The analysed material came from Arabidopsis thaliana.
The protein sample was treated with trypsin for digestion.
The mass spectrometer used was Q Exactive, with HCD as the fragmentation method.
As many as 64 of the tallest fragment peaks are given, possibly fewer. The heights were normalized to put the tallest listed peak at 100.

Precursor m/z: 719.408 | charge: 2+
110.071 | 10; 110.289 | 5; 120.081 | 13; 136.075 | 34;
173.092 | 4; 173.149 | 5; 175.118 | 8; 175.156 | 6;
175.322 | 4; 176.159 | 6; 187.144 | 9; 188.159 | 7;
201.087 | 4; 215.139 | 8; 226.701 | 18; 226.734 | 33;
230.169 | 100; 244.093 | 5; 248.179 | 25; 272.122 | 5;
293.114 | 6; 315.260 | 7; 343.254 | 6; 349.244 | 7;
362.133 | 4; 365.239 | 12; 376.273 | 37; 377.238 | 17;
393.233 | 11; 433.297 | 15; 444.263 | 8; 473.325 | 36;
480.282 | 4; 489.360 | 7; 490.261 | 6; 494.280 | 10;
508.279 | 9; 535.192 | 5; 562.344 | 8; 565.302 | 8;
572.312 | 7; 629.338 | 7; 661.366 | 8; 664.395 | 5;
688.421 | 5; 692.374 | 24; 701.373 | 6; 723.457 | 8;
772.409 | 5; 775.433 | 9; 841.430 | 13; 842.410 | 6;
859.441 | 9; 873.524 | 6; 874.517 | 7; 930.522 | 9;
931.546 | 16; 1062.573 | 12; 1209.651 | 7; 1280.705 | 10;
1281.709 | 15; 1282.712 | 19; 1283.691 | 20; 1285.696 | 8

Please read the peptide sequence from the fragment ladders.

The precursor, m/z 719.408 with charge state 2+, has neutral mass 1436.801 Da.

With water plus a proton (19.018) as the starting point, the y ladder from the C-terminus reads:
y1 376.273: +357.255 = K(+229.16)
y2 433.297: +57.024 = G
y3 562.344: +129.047 = E
y(n) 873.524: +311.180 = an unread stretch
Last y ion to whole peptide (MH+): 564.28 = an unread stretch

Start at 1.007 (a proton) and follow the b series from the N-terminus:
b1 377.238: +376.231 = F with the terminal +229.16
b2 508.279: +131.041 = M
b3 565.302: +57.023 = G
b5 775.433: +210.131 = a mass that would fit L/I + P

Joining the ladders at b 775.433 and y 562.344: 101.04 = T

Reading, N- to C-terminus: [TMT6plex]-FMG[gap 210.131]TEGK[TMT6plex] (unresolved stretches are given as masses).

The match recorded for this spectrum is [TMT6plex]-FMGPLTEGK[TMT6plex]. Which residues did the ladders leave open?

Gap 210.131 -> PL (210.137)
Calculated mass 1436.810 Da; observed 1436.801 Da.

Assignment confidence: very high
Explained peaks: 376.273 y1; 433.297 y2; 562.344 y3; 873.524 y6; 930.522 y7; 377.238 b1; 508.279 b2; 565.302 b3; 775.433 b5; 1062.573 b8; 490.261 b2-H2O; 349.244 a1; 480.282 a2; 120.081 imm(F); 230.169 tag ion; 874.517 y6+i